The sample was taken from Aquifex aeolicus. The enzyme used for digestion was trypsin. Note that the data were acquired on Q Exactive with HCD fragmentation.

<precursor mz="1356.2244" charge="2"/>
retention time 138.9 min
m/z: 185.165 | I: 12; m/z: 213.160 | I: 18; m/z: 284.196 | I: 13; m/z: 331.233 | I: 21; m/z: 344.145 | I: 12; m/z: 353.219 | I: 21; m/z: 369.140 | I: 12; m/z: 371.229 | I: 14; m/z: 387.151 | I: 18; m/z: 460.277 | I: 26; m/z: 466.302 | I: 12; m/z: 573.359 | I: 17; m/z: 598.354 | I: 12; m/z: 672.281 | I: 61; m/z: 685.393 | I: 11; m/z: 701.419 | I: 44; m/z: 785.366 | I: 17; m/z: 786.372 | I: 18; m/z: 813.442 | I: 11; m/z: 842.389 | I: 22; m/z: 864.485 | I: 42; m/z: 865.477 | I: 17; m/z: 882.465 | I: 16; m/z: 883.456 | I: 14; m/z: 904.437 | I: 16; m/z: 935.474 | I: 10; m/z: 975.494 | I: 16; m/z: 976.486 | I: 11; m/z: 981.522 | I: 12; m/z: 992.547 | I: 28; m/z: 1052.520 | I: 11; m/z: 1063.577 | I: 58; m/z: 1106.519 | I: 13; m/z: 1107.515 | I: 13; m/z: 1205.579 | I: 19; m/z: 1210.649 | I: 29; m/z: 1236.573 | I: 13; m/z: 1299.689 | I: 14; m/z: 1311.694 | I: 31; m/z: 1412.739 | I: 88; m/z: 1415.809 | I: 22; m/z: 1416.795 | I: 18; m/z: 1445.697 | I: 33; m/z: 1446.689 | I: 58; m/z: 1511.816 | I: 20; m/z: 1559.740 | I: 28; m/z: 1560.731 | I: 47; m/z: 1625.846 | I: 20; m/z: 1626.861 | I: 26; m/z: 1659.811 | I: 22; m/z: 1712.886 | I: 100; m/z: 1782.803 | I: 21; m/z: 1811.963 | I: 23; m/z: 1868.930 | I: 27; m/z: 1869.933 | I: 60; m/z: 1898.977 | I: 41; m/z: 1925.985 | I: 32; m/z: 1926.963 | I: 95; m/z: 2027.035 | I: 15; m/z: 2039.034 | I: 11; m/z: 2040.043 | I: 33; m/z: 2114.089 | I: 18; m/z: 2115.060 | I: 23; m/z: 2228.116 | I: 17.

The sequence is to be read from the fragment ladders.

Precursor neutral mass is 2710.434 Da (m/z 1356.2244, charge state 2+).

y ladder as read from the C-terminus, with water plus a proton (19.018) as the base:
y 331.233: +312.215 = a gap consistent with R + R
y 460.277: +129.044 = E
y 573.359: +113.082 = L/I
y 701.419: +128.060 = possibly Q, or A + G
y 864.485: +163.066 = Y
y 992.547: +128.062 = Q
y 1063.577: +71.030 = A
y 1210.649: +147.072 = F
y 1311.694: +101.045 = T
y 1412.739: +101.045 = T
y 1511.816: +99.077 = V
y 1625.846: +114.030 = N
y 1712.886: +87.040 = S
y 1811.963: +99.077 = V
y 1898.977: +87.014 = S
y 2027.035: +128.058 = Q
y 2228.116: +201.081 = possibly N + S
Subtracting the last y ion from MH+: 483.33 = an unresolved gap

The b ions, taken from the N-terminus, build up from a proton (1.007):
b2 213.160: +212.153 = possibly L/I + V
b3 284.196: +71.036 = A
b4 371.229: +87.033 = S
b6 598.354: +227.125 = possibly A + R, or L/I + N, or Q + V
b7 685.393: +87.039 = S
b8 813.442: +128.049 = Q
b 1299.689: +486.247 = an unresolved gap

Between the cleavages of b 371.229 and y 2228.116, by the precursor mass: 113.10 = L/I
Between the cleavages of b 598.354 and y 2228.116, by the precursor mass: 114.02 = N

That gives [gap 212.153]ASLNSQSVSNVTTFAQY[gap 128.060]LE[gap 312.215]; these steps do not settle the rest. Mass does not tell L from I, so L stands for either.

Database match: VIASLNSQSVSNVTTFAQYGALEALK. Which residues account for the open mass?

The gap of 212.153 is VI, calculated 212.152.
The gap of 128.060 is GA, calculated 128.059.
The gap of 312.215 is ALK, calculated 312.216.
The peptide's calculated mass is 2710.418 Da.

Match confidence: fairly confident
Assignments:
m/z 185.165: a2
m/z 213.160: b2
m/z 284.196: b3
m/z 331.233: y3
m/z 353.219: b4-H2O
m/z 371.229: b4
m/z 460.277: y4
m/z 466.302: b5-H2O
m/z 573.359: y5
m/z 598.354: b6
m/z 685.393: b7
m/z 701.419: y7
m/z 813.442: b8
m/z 864.485: y8
m/z 882.465: b9-H2O
m/z 883.456: b9-NH3
m/z 981.522: b10-H2O
m/z 992.547: y9
m/z 1063.577: y10
m/z 1210.649: y11
m/z 1299.689: b13
m/z 1311.694: y12
m/z 1412.739: y13
m/z 1511.816: y14
m/z 1625.846: y15
m/z 1626.861: y15 iso1
m/z 1712.886: y16
m/z 1811.963: y17
m/z 1898.977: y18
m/z 2027.035: y19
m/z 2114.089: y20
m/z 2228.116: y21